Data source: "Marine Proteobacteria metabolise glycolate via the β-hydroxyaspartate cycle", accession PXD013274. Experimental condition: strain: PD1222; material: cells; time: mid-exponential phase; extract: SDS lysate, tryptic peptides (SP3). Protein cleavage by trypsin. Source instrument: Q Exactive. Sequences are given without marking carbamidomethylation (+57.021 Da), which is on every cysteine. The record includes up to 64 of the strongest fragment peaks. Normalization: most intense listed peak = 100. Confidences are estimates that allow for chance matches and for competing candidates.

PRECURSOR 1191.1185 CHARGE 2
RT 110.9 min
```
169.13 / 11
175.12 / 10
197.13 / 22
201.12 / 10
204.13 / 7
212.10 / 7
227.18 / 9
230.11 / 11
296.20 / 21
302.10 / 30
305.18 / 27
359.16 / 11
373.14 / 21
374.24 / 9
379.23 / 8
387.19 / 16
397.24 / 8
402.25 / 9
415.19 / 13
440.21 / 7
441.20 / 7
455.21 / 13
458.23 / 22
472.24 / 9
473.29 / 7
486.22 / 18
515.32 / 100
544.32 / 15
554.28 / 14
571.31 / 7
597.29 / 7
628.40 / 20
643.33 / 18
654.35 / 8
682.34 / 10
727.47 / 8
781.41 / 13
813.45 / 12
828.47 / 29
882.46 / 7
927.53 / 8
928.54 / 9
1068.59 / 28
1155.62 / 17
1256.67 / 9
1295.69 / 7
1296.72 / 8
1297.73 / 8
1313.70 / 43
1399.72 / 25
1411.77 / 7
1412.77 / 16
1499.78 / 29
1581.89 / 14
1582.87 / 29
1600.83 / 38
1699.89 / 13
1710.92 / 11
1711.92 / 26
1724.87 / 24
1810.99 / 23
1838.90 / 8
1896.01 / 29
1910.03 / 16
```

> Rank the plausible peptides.
GEDIAPVVTWGTSPEDVLPITGK
Confidence in the match: near certain, 99%

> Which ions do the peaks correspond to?
mz,ion
204.13,y2
305.18,y3
515.32,y5
628.40,y6
727.47,y7
1068.59,y10
1155.62,y11
1256.67,y12
1313.70,y13
1499.78,y14
1600.83,y15
1699.89,y16
1896.01,y18
302.10,b3
415.19,b4
486.22,b5
682.34,b7
781.41,b8
882.46,b9
1295.69,y13-H2O
387.19,a4
458.23,a5
654.35,a7
169.13,internal PV-CO
197.13,internal PV
201.12,internal VT
296.20,internal PVV
397.24,internal PVVT
441.20,internal PEDV
554.28,internal PEDVL
Looks chimeric with: QTEIVVEGIDQQLVGQVAANIR [z=2] - y1 175.12, b2 230.11, b3 359.16, y3 402.25, b4 472.24, y5 544.32, b5 571.31, y8 828.47, y9 927.53, y13 1411.77, y16 1710.92